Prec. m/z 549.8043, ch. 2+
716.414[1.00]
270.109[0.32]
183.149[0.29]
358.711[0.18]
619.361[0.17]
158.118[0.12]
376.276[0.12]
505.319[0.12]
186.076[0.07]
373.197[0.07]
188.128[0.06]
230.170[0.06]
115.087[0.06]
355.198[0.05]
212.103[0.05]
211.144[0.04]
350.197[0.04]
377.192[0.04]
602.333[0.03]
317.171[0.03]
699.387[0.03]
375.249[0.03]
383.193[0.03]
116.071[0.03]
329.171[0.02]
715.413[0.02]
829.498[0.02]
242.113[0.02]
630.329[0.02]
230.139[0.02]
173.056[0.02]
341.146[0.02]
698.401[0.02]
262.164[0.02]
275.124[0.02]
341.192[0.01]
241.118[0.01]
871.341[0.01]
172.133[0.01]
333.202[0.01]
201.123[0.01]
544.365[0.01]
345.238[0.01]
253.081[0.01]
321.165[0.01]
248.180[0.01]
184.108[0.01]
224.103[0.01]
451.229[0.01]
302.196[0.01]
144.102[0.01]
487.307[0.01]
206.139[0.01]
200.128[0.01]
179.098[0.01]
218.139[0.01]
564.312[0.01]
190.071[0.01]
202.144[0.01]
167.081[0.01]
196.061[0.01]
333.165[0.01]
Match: GDPIPNEK(tmt)
Confidence in the match: 0.99
Calculated mass: 1097.5920 Da
Matched intensity: 74%
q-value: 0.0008
Precursor neutral mass: 1097.594 Da
Peak assignments: b2 = 173.056; PI-CO internal = 183.149; PN-CO internal = 184.108; PI internal = 211.144; PN internal = 212.103; whole tag = 230.170; a3 = 242.113; b3 = 270.109; PNE internal = 341.146; y4-NH3++ = 350.197; a4 = 355.198; y4++ = 358.711; y1 = 376.276; b4 = 383.193; y2-H2O = 487.307; y2 = 505.319; y3-NH3 = 602.333; y3 = 619.361; y4-H2O = 698.401; y4-NH3 = 699.387; y4 = 716.414; y5 = 829.498

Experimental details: The sample was obtained from Mus musculus. The sample: strain: NOD; fraction: HiRIEF fraction 01. Digestion enzyme: trypsin. The measurements used Q Exactive HF as the mass spectrometer and HCD for fragmentation.